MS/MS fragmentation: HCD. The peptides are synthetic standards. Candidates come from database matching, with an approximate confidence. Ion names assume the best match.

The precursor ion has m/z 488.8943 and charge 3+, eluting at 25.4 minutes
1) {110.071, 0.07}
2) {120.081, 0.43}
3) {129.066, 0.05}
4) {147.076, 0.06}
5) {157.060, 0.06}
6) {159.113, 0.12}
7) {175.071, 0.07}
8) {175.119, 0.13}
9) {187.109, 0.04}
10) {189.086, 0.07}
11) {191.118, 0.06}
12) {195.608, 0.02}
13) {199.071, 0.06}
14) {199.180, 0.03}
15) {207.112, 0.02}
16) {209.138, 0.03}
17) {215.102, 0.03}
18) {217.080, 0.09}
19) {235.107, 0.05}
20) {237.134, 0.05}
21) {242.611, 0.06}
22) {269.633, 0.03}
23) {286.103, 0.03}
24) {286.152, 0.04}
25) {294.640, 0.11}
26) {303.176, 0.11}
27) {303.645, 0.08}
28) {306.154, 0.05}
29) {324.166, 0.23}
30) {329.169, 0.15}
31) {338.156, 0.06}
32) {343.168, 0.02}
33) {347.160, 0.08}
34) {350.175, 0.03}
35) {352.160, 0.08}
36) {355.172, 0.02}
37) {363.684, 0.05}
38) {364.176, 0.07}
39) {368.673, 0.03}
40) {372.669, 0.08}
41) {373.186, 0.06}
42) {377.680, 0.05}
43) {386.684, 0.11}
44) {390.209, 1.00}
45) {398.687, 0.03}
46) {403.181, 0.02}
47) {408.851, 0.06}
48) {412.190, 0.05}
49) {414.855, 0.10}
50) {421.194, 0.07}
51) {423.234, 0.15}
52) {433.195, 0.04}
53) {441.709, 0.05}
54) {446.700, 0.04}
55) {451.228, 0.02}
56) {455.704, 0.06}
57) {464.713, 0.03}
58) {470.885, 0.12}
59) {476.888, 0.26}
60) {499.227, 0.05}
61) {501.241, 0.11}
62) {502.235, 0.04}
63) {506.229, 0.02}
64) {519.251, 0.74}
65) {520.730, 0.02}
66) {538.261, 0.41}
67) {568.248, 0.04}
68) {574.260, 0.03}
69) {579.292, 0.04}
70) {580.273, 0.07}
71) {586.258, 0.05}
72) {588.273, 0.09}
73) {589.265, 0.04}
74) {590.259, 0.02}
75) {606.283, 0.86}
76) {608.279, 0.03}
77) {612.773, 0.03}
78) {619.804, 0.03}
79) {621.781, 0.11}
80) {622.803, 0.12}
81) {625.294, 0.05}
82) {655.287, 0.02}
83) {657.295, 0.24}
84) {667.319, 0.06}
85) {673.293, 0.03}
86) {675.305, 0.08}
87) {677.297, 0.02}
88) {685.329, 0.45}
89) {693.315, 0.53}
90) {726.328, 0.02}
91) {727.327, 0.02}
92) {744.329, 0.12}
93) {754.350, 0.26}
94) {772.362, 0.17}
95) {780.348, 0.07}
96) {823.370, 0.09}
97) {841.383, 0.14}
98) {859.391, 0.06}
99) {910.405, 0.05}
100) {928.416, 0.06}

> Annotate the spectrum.
110.07 -> immonium H, 120.08 -> immonium F, 147.08 -> SS-CO internal, 157.06 -> SS-H2O internal, 159.11 -> a2, 175.07 -> SS internal, 175.12 -> y1, 187.11 -> b2, 189.09 -> SE-CO internal, 195.61 -> y3++, 199.07 -> SE-H2O internal, 207.11 -> FS-CO internal, 209.14 -> VH-CO internal, 215.10 -> VD internal, 217.08 -> SE internal, 235.11 -> FS internal, 237.13 -> VH internal, 269.63 -> b5++, 286.15 -> y2-NH3, 294.64 -> y5-H2O++, 303.18 -> y2, 303.65 -> y5++, 306.15 -> b3-H2O, 324.17 -> b3, 338.16 -> y6-H2O++, 343.17 -> b6++, 347.16 -> y6++, 352.16 -> HVD internal, 373.19 -> y3-NH3, 377.68 -> b7-H2O++, 386.68 -> b7++, 390.21 -> y3, 421.19 -> b8-H2O++, 423.23 -> b4, 451.23 -> VHVD internal, 464.71 -> b9-H2O++, 499.23 -> HVDF internal, 501.24 -> y4-H2O, 519.25 -> y4, 538.26 -> b5, 588.27 -> y5-H2O, 606.28 -> y5, 667.32 -> b6-H2O, 675.31 -> y6-H2O, 685.33 -> b6, 693.32 -> y6, 754.35 -> b7-H2O, 772.36 -> b7, 780.35 -> y7, 841.38 -> b8-H2O, 859.39 -> b8, 928.42 -> b9-H2O

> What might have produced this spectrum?
SVHVDFSSSESQR
Certainty: 0.99

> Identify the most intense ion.
For m/z 390.209, the assignment is y3: the last 3 residues (SQR), charge 1+.

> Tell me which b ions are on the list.
b2, b3, b4, b5, b6, b7 and b8.

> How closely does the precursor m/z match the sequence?
Calc. m/z 488.8953, error -2.1 ppm.

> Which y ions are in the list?
y1, y2, y3, y4, y5, y6 and y7.